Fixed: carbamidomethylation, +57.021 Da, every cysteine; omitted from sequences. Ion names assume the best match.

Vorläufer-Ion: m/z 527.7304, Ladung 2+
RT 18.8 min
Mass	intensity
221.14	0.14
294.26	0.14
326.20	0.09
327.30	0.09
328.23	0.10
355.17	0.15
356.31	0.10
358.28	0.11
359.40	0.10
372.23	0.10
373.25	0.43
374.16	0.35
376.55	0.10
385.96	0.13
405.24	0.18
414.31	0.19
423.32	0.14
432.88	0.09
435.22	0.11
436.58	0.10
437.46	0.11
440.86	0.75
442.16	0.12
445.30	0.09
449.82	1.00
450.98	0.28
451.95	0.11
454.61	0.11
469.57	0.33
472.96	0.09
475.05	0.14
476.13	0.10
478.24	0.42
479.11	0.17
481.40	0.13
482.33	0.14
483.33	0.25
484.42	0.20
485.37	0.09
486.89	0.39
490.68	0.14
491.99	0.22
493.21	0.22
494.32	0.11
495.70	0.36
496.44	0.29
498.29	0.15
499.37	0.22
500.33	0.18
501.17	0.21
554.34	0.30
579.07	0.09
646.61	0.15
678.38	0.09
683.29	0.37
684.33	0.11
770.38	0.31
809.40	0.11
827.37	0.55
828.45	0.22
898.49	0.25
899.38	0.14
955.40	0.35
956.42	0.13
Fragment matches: y2 = 294.26 | y3 = 423.32 | y4 = 554.34 | y5 = 683.29 | y6 = 770.38 | y7 = 827.37 | y7 2+ = 414.31 | y8 = 898.49 | y8 2+ = 449.82 | y9 = 955.40 | y9 2+ = 478.24 | b5 = 372.23 | b6 = 501.17 | y7-H2O = 809.40 | b6-H2O = 483.33 | y3-H2O or y7-H2O 2+ = 405.24 | y5 M+1 = 684.33 | y7 M+1 = 828.45 | y8 M+1 = 899.38 | y9 M+1 = 956.42
Ranked matches:
#1 VGAGSEMEM(+15.99)K (confidence 98%)
Elemental formula: C41H71N11O17S2; Calculated monoisotopic mass: 1053.4471 Da; Precursor mass error: -0.8 ppm; Cleavages seen: 8 of 9; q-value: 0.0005; Order not shown by the fragments: M9-K10

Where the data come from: Protein cleavage by trypsin. Which instrument? LTQ Orbitrap XL ETD. The fragment scans are low resolution (about ±0.5 m/z).